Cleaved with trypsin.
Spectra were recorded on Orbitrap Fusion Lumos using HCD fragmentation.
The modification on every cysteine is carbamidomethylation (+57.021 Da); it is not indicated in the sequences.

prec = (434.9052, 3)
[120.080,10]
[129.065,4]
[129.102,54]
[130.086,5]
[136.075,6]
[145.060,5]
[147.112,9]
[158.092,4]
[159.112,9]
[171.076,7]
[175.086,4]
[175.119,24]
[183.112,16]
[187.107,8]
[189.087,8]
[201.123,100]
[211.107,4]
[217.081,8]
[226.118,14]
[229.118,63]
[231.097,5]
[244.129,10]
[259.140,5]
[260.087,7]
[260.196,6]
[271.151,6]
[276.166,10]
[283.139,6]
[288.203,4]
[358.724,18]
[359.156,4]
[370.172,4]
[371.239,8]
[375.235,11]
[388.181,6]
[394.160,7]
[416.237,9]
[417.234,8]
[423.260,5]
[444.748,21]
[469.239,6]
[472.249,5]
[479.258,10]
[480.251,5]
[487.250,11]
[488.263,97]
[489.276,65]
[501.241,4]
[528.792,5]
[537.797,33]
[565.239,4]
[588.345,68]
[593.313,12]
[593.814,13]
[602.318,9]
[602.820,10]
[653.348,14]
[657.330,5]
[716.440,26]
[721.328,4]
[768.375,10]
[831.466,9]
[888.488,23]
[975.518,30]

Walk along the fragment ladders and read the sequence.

The precursor at m/z 434.9052 with charge 3+ has a neutral mass of 1301.694 Da.

y ladder, starting at 19.018 for water plus a proton, read from the C-terminus:
y1 175.119: +156.101 = R
y2 276.166: +101.047 = T
y3 375.235: +99.069 = V
y4 489.276: +114.041 = N
y5 588.345: +99.069 = V
y6 716.440: +128.095 = K
y7 831.466: +115.026 = D
y8 888.488: +57.022 = G
y9 975.518: +87.030 = S
Mass difference, last y ion to MH+: 327.18 = a gap of unknown composition

What the steps support is {327.18}SGDKVNVTR; they leave the rest open.

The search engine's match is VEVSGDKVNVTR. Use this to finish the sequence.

- VEV: calculated 327.179, observed 327.18
The peptide's calculated mass is 1301.694 Da.

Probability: 99%
Identified fragments: 145.060 internal SG, 158.092 y1-NH3, 159.112 internal VS-CO, 175.119 y1, 187.107 internal VS, 201.123 a2, 211.107 b2-H2O, 229.118 b2, 244.129 internal DK, 259.140 y2-NH3, 260.087 internal SGD, 276.166 y2, 358.724 y6^2, 359.156 internal VSGD, 375.235 y3, 388.181 internal SGDK, 416.237 y7^2, 444.748 y8^2, 479.258 y9-H2O^2, 488.263 y9^2, 489.276 y4, 528.792 y10-H2O^2, 537.797 y10^2, 588.345 y5, 593.313 y11-H2O^2, 593.814 y11-H2O^2 iso1, 602.318 y11^2, 602.820 y11^2 iso1, 716.440 y6, 831.466 y7, 888.488 y8, 975.518 y9